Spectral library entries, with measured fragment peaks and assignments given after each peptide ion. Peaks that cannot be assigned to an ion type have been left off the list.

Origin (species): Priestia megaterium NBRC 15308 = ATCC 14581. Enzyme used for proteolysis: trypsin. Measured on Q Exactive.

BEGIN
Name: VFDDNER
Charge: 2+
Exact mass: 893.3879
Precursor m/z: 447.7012
#ProductMz,height [%],assignment
72.081,100,imm(V)
84.045,1,imm(E-H2O)
120.081,82,imm(F)
175.118,3,y1
219.149,30,a2
247.143,2,b2
418.204,3,y3
533.229,1,y4
648.255,2,y5
END
Probability: 95%

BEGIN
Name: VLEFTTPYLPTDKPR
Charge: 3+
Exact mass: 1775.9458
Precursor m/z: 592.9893
#ProductMz,height [%],assignment
249.123,6,internal-FT
259.107,5,internal-EF-H2O
261.123,19,internal-PY
272.171,6,y2
277.119,4,internal-EF
342.202,3,b3
344.159,2,internal-TPY-H2O
362.170,3,internal-TPY
374.207,9,internal-PYL
400.266,31,y3
442.227,2,internal-PTDK
475.256,2,internal-TPYL
515.294,2,y4
616.339,4,y5
687.337,3,internal-PYLPTD
695.380,3,y6-H2O
696.371,3,y6-NH3
713.393,87,y6
808.461,1,y7-H2O
826.478,23,y7
989.542,10,y8
1068.579,2,y9-H2O
1086.594,100,y9
1169.626,4,y10-H2O
1187.642,14,y10
1288.692,5,y11
1435.760,3,y12
1546.789,2,y13-H2O
1564.796,4,y13
END
Probability: 99%